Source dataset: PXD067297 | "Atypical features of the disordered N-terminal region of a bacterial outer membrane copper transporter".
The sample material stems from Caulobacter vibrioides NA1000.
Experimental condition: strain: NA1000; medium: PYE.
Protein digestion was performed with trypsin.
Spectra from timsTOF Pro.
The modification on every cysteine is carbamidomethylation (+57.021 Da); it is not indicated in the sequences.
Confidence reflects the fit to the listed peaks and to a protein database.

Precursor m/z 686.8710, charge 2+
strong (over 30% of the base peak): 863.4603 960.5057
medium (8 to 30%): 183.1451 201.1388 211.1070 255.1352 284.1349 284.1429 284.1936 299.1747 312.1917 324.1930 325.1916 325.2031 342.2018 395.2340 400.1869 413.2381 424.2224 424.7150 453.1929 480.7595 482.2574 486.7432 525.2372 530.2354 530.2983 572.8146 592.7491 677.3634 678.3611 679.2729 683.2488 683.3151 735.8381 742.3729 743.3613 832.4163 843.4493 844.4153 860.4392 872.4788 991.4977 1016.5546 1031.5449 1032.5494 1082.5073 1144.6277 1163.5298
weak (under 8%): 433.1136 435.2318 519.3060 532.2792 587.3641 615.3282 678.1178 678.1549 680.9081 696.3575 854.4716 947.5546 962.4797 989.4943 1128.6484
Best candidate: EVLAPWFVAANR (prob. 99%)
Mods: none | Calculated mass: 1371.7299 Da | Error: -1.8 ppm | Backbone bonds with an ion: 6 of 11 | Protein match: Inner membrane protein (CCNA_00072, A0A0H3C2N3) | Organism: Caulobacter vibrioides | Measured neutral mass: 1371.727 Da | Residues the ladder does not order: E1-V2, V8-R12
Identified fragments:
y5	530.2983
y6 +F	677.3634
y7 +W	863.4603
y8 +P	960.5057
y8²⁺	480.7595
y9 +A	1031.5449
y10 +L	1144.6277
y10²⁺	572.8146
b3 +EVL	342.2018
b4 +A	413.2381
b7 +PWF	843.4493
b2-H2O	211.1070
b3-H2O	324.1930
b4-H2O	395.2340
prec-NH3²⁺	678.3611
y9 iso1	1032.5494